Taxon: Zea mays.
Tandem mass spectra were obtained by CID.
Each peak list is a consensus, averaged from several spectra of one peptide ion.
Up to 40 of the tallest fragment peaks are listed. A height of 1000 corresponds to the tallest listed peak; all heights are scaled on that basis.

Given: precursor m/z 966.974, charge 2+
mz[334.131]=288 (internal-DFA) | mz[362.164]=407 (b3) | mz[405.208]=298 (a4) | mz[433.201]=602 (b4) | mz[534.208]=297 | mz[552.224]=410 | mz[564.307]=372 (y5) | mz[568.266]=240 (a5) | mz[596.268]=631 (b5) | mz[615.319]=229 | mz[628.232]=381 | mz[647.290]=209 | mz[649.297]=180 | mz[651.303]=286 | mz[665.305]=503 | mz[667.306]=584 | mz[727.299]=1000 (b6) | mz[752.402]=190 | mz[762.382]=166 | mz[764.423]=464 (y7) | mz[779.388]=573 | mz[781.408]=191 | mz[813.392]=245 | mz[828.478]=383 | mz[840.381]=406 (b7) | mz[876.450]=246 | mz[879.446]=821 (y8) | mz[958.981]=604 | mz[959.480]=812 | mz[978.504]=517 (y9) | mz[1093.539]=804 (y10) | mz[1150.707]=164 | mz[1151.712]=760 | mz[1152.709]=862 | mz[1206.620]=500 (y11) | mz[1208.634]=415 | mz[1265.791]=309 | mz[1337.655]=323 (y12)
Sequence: VDFAYMLDVDSLGFNVK (prob. 0.99)
Mods: none
Chemical formula: C89H133N19O27S
Theoretical neutral mass: 1931.9339 Da
Intensity explained: 46%
Bonds covered: 9 of 16